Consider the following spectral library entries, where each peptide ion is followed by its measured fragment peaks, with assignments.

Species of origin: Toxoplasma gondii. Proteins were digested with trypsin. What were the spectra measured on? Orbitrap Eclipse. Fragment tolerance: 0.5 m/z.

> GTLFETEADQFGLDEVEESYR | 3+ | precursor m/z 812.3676
120.10		91 imm. F
175.17		29 y1+
244.16		24 a3+
245.14		38
254.13		37
272.14		24 b3+
338.29		27 y2+
471.26		33
480.34		24
554.31		49 y4+
555.26		33
558.56		26
570.31		26 y9++
581.35		24
594.55		31
595.44		24
611.35		25 b11-H2O++
619.19		36
649.50		26
658.35		25
662.60		28
682.65		28
683.39		100 y5+
684.41		47 y5+ M+1
696.42		25 b13-H2O++
699.26		32
700.31		24
706.51		39
713.35		28
721.36		25
739.45		33
746.51		28
755.57		25
757.44		32
767.66		27
774.24		26
782.49		53 y6+
783.43		29 y6+ M+1
793.49		25
795.48		35
796.37		25
803.61		55
814.88		32
867.70		34
911.43		38 y7+
912.52		50
928.66		31
931.13		24
939.67		32
947.37		34
955.69		26
974.35		25
983.54		34
996.59		31
1025.64		31
1026.53		85 y8+
1027.58		57 y8+ M+1
1130.58		34
1131.56		29
1132.64		25
1188.56		26
1196.67		52 y10+
1197.66		43 y10+ M+1
1343.76		28 y11+
Est. probability: 0.99

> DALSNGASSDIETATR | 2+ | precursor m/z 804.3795
129.05		7
159.08		15 a2+
171.10		8
175.22		11 y1+
187.09		39 b2+
201.17		16
202.12		6
259.15		12 y2-NH3+
272.25		8 a3+
276.30		9 y2+
285.22		6
300.17		23 b3+
347.18		10 y3+
369.22		11 b4-H2O+
383.15		7
387.28		10 b4+
410.12		8
448.31		17 y4+
481.24		7
490.45		6 y9++
499.18		8
541.27		11 b6-NH3+
554.40		6 y11++
559.31		6 y5-H2O+
577.33		19 y5+
581.40		6
604.90		6
606.48		6
612.40		6 b7-NH3+
669.64		6
690.48		30 y6+
691.55		7 y6+ M+1
692.41		6
702.90		6
716.96		6
720.23		6
753.07		6
754.53		11
765.72		7
786.71		9
791.51		8
795.57		7 prec-H2O++
796.91		6
847.72		7
865.52		6
880.93		6
892.56		31 y8+
893.62		14 y8+ M+1
961.62		6 y9-H2O+
979.56		100 y9+
980.57		43 y9+ M+1
1050.64		28 y10+
1051.51		7 y10+ M+1
1079.64		6
1107.65		52 y11+
1108.57		20 y11+ M+1
1204.69		15 y12-NH3+
1208.75		9
1221.71		28 y12+
1222.72		17 y12+ M+1
1291.71		13 y13-NH3+
1292.80		7 y13-NH3+ M+1
1308.70		35 y13+
1309.72		18 y13+ M+1
Est. probability: 0.99

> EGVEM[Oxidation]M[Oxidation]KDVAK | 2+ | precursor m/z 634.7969
129.11		16 y1-H2O+
130.11		10
147.13		18 y1+
175.12		8
181.12		4
187.13		8 b2+
210.07		9
212.00		6
218.27		18 y2+
240.13		6
244.18		4
262.08		7
272.24		100
273.18		28
274.16		7
286.15		5 b3+
317.25		15 y3+
397.23		4 b4-H2O+
432.28		4 y4+
451.44		7
460.39		5
467.53		4
473.55		4
492.45		8 y8++
493.23		4
509.72		4
513.27		5
535.54		7
538.44		11
541.95		8 y9++
544.32		5 b5-H2O+
545.31		6
547.49		4
548.46		4
554.28		7
560.46		7 y5+
561.76		19
562.43		10 b5+
570.66		20 y10++
571.41		49
572.47		4
580.63		5
585.03		5
586.22		4
588.28		4
594.11		67
603.00		70
604.17		7
607.35		6
616.71		7
617.38		7
626.01		53 prec-H2O++
626.99		6
790.56		5
854.50		4 y7+
859.42		4
870.48		4
888.41		4
919.59		7
934.51		6 b8-H2O+
952.50		5 b8+
983.60		5 y8+
994.59		4
996.37		4
Est. probability: 0.99

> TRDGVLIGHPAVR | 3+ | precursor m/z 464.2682
110.01		56 imm. H
120.14		7
128.11		6
129.11		15
130.10		10
136.08		6
147.11		13
157.12		5
167.15		8
169.05		6
175.18		20 y1+
181.24		5
195.21		5
221.54		9
257.20		5 y2-NH3+
290.18		11 y5++
318.81		6 y6++
321.50		7
323.15		6
345.36		8
365.36		5
376.66		8
378.27		6 b7++
382.22		7
393.92		8
398.06		8
406.31		5
422.47		5
423.27		5
425.33		14 y4-NH3+
430.31		6 b4+
432.53		10
433.83		8
442.35		100 y4+
443.29		20 y4+ M+1
444.21		6
447.20		5
454.79		5
455.98		20
461.57		7
475.74		9 b9++
501.34		7
528.31		5
529.27		21 b5+
530.25		7 b5+ M+1
559.43		5
566.59		5
579.36		5 y5+
586.18		6
614.59		8
636.52		29 y6+
637.46		13 y6+ M+1
642.49		37 b6+
643.49		13 b6+ M+1
668.44		7
669.39		7
727.49		5
749.48		8 y7+
755.53		8 b7+
756.57		5 b7+ M+1
781.58		8
784.58		7
812.58		42 b8+
813.56		24 b8+ M+1
Est. probability: 0.99